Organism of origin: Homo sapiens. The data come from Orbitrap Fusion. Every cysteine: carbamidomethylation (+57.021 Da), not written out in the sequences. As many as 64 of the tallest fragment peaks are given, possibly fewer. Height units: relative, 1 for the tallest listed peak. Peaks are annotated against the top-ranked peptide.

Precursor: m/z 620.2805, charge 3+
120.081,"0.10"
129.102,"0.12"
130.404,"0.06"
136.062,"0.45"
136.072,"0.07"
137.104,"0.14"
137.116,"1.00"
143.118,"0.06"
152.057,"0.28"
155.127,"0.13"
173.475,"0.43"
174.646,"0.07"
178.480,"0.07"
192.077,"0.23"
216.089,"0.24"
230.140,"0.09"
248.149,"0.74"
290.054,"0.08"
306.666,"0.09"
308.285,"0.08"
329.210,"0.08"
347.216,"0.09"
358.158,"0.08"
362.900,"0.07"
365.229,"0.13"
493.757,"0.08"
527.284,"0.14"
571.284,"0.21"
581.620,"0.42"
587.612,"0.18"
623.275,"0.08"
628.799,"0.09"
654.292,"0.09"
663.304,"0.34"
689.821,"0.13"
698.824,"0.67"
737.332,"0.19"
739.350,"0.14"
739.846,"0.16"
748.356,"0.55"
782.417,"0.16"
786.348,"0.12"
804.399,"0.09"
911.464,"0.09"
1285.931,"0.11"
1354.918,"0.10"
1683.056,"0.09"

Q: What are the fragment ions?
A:
y1-H2O	137.116
b2-H2O	248.149
y13-H3PO4++	698.824
y14-H3PO4++	748.356
y12-H3PO4++	663.304
y10++	571.284
parent-H3PO4+++	587.612
y7	782.417
y1	155.127
b3	365.229
y8	911.464
y11++	628.799
b3-H2O	347.216

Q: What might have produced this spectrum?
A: EK(+8)VAS(ph)DTEEADR(+10)TSSK(+8)
P(correct): 98%